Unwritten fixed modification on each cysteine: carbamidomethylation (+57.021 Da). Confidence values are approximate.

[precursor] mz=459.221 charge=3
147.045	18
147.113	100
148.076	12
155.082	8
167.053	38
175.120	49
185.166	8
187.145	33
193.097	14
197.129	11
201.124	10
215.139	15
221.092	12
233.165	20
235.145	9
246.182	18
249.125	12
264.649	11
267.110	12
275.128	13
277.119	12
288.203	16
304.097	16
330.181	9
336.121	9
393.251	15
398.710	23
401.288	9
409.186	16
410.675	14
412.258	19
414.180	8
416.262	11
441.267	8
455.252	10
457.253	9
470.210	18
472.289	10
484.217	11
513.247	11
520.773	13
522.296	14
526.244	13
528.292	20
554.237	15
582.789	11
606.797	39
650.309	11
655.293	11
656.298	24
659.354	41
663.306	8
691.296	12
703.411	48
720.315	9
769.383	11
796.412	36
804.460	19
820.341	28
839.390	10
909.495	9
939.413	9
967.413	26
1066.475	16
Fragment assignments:
ion	m/z
y1	147.113
y2	246.182
y3	393.251
y3^2	197.129
y4	522.296
y5	659.354
y5^2	330.181
y6	796.412
y6^2	398.710
y7	909.495
y7^2	455.252
y8^2	520.773
y10^2	606.797
b2	221.092
b3	336.121
a2	193.097
internal-GDM	304.097
internal-HEF	414.180
internal-HEFV	513.247
Rank 1: YGDMLHHEFVK
ID confidence: 99%
Calculated mass: 1374.6391 Da | Backbone bonds with an ion: 10 of 10 | Taxon: Bombyx mori | Precursor neutral mass: 1374.641 Da

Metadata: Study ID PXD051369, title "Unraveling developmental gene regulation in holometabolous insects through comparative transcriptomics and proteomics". Sample species: Bombyx mori. Peptides were generated by digestion with trypsin. The mass spectrometer used was Orbitrap Exploris 480, with HCD as the fragmentation method.